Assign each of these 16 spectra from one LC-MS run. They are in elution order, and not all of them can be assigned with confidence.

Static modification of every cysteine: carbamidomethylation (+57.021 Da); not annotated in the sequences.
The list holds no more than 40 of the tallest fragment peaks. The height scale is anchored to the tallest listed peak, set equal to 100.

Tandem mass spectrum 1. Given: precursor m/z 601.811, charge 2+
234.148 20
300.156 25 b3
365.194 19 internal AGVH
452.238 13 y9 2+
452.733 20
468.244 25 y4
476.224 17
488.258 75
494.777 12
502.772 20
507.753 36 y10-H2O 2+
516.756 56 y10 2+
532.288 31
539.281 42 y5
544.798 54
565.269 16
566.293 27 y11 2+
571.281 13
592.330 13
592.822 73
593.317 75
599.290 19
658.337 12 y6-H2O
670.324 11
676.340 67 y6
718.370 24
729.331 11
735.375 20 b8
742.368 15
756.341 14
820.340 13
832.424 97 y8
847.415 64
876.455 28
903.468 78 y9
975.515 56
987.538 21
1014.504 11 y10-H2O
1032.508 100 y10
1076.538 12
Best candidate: AVEAGVHAYASK (99%)
Chemical formula: C53H83N15O17
Calculated mass: 1201.6091 Da
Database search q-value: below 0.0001

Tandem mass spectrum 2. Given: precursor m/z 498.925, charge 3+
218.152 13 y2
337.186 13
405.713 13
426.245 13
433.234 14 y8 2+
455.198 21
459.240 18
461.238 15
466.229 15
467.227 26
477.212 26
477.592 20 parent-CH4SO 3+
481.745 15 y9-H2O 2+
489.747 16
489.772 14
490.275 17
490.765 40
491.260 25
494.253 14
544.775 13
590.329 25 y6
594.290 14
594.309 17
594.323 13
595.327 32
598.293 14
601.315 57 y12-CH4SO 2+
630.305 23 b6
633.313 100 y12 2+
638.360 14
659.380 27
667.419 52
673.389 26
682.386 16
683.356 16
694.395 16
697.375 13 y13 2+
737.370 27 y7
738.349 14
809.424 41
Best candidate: TKADVDKM[Oxidation]GMALAK (85%)
Chemical formula: C62H111N17O21S2
Calculated mass: 1493.7582 Da
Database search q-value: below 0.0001

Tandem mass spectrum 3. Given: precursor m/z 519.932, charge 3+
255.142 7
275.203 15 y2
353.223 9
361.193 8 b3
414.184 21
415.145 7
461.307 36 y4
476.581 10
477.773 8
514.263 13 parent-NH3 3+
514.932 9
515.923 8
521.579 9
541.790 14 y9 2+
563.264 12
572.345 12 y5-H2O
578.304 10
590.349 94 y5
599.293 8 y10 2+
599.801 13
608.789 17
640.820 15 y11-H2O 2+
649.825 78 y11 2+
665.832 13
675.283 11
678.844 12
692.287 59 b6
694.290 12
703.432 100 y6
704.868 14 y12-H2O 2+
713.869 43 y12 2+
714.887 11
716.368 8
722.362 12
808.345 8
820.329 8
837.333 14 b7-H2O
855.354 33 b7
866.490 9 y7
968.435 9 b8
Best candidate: MKTDESYLESVKK (99%)
Chemical formula: C67H112N16O24S
Calculated mass: 1556.7756 Da
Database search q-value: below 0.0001

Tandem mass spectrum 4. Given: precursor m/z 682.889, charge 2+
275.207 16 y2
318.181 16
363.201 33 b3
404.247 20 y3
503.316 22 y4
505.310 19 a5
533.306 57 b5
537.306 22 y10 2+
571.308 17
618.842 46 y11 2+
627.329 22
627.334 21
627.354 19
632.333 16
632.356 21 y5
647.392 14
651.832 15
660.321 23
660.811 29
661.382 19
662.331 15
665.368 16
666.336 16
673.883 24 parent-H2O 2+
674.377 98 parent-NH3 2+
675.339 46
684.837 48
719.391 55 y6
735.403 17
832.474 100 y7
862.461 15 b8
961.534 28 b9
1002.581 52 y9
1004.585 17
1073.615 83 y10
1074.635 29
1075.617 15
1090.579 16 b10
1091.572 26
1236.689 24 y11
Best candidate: KYAGIISEVEKK (99%)
Chemical formula: C62H105N15O19
Calculated mass: 1363.7711 Da
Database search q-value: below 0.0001

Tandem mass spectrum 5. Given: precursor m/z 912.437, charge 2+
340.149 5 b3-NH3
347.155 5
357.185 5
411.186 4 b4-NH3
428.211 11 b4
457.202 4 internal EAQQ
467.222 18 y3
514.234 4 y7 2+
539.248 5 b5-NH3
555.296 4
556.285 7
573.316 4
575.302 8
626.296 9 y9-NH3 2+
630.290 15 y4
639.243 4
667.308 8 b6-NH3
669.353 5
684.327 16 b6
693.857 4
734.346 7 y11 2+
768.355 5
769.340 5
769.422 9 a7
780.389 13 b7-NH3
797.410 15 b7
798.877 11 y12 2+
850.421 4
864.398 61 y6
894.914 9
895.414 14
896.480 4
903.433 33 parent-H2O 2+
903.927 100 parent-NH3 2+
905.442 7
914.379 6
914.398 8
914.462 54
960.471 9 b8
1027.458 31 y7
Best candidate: QVEAQQIYPHYYER (99%)
Chemical formula: C83H118N22O25
Calculated mass: 1822.8638 Da
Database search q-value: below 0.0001

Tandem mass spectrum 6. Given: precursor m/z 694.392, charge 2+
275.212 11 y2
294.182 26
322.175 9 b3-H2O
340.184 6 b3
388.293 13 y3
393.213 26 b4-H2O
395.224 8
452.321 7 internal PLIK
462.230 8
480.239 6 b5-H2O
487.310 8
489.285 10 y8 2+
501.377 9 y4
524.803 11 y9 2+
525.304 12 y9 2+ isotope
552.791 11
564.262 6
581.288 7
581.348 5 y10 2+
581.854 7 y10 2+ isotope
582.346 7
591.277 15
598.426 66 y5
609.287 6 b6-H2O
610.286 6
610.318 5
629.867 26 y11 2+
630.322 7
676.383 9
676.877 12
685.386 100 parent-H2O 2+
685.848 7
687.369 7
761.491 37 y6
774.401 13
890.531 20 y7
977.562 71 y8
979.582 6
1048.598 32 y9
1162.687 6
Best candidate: EPIASEYPLIKK (99%)
Chemical formula: C65H106N14O19
Calculated mass: 1386.7759 Da
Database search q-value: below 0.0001

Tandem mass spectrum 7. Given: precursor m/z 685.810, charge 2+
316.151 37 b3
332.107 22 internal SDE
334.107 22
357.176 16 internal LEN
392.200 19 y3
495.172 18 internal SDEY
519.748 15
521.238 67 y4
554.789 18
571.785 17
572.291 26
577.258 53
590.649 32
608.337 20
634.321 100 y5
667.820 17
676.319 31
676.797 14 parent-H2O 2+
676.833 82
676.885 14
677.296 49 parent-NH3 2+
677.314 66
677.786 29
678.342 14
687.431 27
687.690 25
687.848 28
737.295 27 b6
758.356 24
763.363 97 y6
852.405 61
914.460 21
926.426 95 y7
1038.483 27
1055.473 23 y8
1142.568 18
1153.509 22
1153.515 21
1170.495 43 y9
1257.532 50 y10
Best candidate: ISDEYELENMK (99%)
Chemical formula: C58H91N13O23S
Calculated mass: 1369.6071 Da
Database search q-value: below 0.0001
Likely interfering peptide: SMDWDEKFDAK (2+, m/z 686.30): 334.107 b3; 608.337 y5; 852.405 y7; 1038.483 y8; 1153.515 y9

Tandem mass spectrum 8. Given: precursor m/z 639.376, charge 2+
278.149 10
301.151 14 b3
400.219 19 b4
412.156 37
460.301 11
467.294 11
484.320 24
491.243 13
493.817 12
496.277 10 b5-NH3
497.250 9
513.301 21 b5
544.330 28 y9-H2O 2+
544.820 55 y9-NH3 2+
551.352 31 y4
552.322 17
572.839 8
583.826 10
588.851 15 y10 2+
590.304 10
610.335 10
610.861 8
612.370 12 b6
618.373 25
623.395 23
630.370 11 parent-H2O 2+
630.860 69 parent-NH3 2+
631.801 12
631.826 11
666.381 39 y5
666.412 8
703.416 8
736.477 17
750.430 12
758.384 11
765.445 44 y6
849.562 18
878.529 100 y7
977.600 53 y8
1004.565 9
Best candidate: TAQVLVDYLKK (99%)
Chemical formula: C59H100N14O17
Calculated mass: 1276.7391 Da
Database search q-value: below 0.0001

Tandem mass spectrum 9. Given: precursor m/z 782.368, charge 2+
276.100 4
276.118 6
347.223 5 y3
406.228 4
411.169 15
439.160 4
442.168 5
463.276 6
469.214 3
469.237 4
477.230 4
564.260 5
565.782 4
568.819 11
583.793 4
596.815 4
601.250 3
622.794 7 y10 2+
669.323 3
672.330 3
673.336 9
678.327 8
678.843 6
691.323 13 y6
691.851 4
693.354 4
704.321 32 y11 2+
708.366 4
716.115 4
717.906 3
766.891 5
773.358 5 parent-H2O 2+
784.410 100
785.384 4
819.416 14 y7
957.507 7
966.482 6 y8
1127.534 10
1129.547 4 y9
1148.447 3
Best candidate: GVYDYFKNDDSLK (99%)
Chemical formula: C71H102N16O24
Calculated mass: 1562.7253 Da
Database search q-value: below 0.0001
Likely interfering peptide: SMGYPLNYYDNTK (2+, m/z 783.35): 276.100 b3; 439.160 b4; 477.230 y4; 1127.534 y9

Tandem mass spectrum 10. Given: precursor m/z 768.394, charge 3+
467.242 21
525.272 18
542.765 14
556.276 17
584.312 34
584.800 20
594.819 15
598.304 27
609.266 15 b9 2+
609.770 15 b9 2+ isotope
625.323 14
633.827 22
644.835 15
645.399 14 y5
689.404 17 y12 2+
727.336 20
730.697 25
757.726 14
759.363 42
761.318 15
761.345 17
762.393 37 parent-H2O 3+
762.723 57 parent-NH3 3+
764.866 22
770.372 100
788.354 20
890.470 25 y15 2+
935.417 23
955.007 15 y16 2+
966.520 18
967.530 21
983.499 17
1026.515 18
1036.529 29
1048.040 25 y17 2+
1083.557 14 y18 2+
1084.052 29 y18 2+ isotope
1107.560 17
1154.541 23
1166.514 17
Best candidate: HAWEWTDKYGGTILEQLKK (90%)
Chemical formula: C107H159N27O30
Calculated mass: 2302.1746 Da
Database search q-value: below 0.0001
Source protein: Valine--tRNA ligase (valS, A0ABY0LK56)

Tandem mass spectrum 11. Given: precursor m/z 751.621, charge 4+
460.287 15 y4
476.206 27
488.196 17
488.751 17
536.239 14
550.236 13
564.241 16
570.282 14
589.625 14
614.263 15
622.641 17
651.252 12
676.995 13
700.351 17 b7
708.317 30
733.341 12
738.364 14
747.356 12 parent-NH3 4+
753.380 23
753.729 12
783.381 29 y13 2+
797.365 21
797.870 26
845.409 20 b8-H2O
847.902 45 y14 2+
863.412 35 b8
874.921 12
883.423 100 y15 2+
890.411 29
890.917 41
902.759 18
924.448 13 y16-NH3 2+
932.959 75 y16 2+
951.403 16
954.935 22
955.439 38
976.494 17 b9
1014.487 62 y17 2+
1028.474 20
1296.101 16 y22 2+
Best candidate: VISIDGDYLYVAENEMM[Oxidation]LIDKDGQKK (50%) / VISIDGDYLYVAENEM[Oxidation]MLIDKDGQKK (40%)
The doubt is over which residue is modified.

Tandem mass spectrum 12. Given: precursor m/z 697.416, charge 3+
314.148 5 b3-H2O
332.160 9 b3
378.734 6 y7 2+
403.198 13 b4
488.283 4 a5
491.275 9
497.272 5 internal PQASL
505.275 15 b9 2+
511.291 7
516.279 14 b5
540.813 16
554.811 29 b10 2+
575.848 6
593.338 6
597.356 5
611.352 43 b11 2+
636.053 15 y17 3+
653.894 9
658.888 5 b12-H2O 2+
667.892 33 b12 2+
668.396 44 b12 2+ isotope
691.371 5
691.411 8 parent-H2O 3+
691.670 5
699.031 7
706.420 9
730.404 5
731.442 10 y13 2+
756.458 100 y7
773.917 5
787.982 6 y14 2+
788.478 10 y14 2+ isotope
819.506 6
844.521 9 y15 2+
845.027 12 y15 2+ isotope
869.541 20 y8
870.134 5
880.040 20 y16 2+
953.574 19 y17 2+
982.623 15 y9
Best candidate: SPFALIKDHVLLPQASLLK (99%)
Chemical formula: C99H164N24O25
Calculated mass: 2089.2299 Da
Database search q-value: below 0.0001

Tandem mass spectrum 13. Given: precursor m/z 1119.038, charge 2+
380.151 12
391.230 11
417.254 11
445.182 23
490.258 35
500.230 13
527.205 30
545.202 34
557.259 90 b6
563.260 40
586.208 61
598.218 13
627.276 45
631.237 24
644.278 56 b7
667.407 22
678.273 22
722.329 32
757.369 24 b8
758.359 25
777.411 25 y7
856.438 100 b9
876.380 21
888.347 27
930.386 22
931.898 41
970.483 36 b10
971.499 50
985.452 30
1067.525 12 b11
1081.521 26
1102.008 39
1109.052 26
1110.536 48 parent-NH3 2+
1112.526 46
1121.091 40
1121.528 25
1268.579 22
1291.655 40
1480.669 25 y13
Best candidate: DGGDVISLVNPDDYEGMTVLK (90%)
Chemical formula: C96H153N23O36S
Calculated mass: 2236.0569 Da
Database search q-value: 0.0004
Source protein: TonB-dependent Receptor Plug Domain protein (BB050_03029, A0AAC9D1N5)

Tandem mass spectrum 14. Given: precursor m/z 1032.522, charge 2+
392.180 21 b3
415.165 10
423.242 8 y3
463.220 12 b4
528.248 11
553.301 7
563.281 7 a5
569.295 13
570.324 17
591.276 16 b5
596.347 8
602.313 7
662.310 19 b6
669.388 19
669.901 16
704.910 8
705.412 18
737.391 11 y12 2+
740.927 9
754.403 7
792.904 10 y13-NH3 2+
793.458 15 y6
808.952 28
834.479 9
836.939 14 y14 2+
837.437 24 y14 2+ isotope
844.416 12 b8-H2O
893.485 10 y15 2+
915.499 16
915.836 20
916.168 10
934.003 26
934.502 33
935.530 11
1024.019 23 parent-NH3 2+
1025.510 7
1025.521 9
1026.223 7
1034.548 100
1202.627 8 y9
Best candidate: DYIAQATVFFDKIETFR (99%)
Chemical formula: C97H142N22O28
Calculated mass: 2063.0364 Da
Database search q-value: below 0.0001

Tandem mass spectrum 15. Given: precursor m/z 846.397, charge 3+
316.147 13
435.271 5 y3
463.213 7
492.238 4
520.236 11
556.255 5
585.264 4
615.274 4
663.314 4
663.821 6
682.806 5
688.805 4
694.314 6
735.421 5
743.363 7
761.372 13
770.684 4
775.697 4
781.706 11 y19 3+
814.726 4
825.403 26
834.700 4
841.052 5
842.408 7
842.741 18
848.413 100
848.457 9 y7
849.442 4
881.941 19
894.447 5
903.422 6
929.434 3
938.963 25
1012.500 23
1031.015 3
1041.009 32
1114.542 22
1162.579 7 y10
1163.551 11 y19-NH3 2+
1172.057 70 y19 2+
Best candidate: GHLGDFQFFYYGQENGEIIFR (60%)

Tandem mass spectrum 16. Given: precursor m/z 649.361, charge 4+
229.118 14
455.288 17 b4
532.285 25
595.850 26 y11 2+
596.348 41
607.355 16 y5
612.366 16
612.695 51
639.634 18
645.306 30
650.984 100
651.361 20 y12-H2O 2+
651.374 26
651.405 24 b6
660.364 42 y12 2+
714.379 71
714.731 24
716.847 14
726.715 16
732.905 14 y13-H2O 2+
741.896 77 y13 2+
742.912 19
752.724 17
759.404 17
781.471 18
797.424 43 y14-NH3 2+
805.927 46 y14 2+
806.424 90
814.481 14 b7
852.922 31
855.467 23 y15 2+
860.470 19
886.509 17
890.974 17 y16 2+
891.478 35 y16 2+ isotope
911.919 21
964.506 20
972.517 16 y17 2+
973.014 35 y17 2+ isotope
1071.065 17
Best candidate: LILDPVYAVQYEAGVKVEAFNKK (90%)
Chemical formula: C122H192N28O34
Calculated mass: 2593.4156 Da
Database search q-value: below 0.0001

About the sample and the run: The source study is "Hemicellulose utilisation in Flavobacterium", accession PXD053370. Species of origin: Flavobacterium sp. F52. Experimental condition: strain: DSM2064 (UW101); material: whole cells; medium: minimal A medium with glucose. Enzymatic digestion was performed using trypsin. Data were collected on Orbitrap Fusion.